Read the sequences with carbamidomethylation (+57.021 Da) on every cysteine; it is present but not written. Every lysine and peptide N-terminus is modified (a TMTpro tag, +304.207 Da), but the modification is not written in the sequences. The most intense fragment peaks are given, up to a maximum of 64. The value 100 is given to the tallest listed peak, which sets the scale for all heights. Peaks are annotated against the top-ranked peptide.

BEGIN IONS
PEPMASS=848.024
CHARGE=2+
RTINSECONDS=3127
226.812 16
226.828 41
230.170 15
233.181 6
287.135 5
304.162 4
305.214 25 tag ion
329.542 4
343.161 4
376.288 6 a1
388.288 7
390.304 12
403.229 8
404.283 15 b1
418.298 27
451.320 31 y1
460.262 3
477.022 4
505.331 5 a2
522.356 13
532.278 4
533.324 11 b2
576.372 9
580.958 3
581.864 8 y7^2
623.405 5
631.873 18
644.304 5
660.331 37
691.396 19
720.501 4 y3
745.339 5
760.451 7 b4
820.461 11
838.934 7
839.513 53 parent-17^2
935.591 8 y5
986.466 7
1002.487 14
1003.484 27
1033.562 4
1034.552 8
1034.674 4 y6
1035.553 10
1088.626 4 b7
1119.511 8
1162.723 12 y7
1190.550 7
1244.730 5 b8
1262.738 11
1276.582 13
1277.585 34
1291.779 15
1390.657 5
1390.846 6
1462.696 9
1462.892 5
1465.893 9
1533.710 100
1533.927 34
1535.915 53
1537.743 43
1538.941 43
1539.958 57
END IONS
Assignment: VEQVTNLRK (high)
PTMs: only the fixed ones; Formula: C62[13C]14H133N17[15N]4O21; Share of listed intensity explained: 19%; Bond coverage: 7 of 8; Species: Bdellovibrio bacteriovorus; Order not shown by the fragments: T5-N6

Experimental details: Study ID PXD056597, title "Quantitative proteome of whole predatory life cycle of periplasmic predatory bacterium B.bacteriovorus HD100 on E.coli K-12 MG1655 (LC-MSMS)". The biological source of the sample is Bdellovibrio bacteriovorus HD100. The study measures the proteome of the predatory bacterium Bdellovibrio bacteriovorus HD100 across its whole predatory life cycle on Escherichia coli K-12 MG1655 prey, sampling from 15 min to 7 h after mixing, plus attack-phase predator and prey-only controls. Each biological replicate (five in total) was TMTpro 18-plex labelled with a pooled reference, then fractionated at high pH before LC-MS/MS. The sample: strain: HD100 and K-12 MG1655; material: cell pellet; genotype: wild type; medium: Ca/HEPES buffer. The proteins had been digested by trypsin. Source instrument: Orbitrap Fusion Lumos.